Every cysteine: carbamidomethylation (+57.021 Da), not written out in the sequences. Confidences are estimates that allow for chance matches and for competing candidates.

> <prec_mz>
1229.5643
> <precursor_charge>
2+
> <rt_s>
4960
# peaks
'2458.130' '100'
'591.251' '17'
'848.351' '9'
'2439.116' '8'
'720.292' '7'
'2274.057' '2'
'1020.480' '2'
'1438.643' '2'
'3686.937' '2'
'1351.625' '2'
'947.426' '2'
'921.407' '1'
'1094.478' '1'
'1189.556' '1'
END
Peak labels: 591.251 y5, 720.292 y6 +E, 848.351 y7 +Q, 947.426 y8 +V, 1094.478 y9 +F, 1351.625 y12 +GSI, 1438.643 y13 +S, 921.407 b8, 1020.480 b9 +V, 1189.556 y10-H2O, 2458.130 p
Peptide call: ANM[Oxidation]FDINVVSGSIFVQEPGM[Oxidation]DR [fairly high]
PTMs: oxidation on M3 and oxidation on M20; Formula: C105H164N28O36S2; Error: -6.7 ppm; Intensity explained: 92%; From protein: Cadherin-1 (LOC113106334, A0A6P6PS88); Residues: 322-343; Neutral mass: 2457.114 Da

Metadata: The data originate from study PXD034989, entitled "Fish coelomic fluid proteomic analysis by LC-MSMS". For digestion, trypsin was used. The data come from timsTOF Pro.